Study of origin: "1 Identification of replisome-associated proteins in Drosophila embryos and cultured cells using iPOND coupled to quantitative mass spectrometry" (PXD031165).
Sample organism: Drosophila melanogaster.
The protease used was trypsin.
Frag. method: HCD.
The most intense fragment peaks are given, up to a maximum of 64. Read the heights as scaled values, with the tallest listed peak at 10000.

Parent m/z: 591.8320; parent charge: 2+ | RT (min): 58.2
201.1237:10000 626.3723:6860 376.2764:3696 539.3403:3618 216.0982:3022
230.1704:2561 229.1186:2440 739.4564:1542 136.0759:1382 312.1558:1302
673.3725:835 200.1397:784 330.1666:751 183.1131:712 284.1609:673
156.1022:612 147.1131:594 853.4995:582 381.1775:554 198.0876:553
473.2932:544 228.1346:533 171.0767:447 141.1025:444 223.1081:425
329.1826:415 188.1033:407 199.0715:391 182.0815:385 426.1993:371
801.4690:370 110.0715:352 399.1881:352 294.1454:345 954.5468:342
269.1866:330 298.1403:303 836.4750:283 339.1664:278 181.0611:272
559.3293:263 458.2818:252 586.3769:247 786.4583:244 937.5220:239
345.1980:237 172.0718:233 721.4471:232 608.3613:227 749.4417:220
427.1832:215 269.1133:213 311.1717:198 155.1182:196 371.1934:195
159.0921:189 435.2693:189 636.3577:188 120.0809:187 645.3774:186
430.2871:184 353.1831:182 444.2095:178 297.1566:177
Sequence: DITNLSYK(tmt) (99%)
Modified residues: a TMT 6/10/11-plex tag on K8
Formula: C50[13C]4H88N11[15N]O17
Theoretical neutral mass: 1181.6495 Da
Error: -0.0 ppm
Intensity explained: 77%
Cleavages seen: 6 of 7
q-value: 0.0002
Taxon: Drosophila melanogaster
Assignments: [(376.2764, "y1"), (539.3403, "y2"), (626.3723, "y3"), (739.4564, "y4"), (853.4995, "y5"), (954.5468, "y6"), (229.1186, "b2"), (330.1666, "b3"), (444.2095, "b4"), (608.3613, "y3-H2O"), (721.4471, "y4-H2O"), (836.4750, "y5-NH3"), (937.5220, "y6-NH3"), (312.1558, "b3-H2O"), (426.1993, "b4-H2O"), (427.1832, "b4-NH3"), (201.1237, "a2"), (188.1033, "int(TN-CO)"), (198.0876, "int(TN-H2O)"), (200.1397, "int(NL-CO)"), (216.0982, "int(TN)"), (228.1346, "int(NL)"), (311.1717, "int(ITN-H2O)"), (329.1826, "int(ITN)"), (136.0759, "immonium Y"), (230.1704, "whole tag")]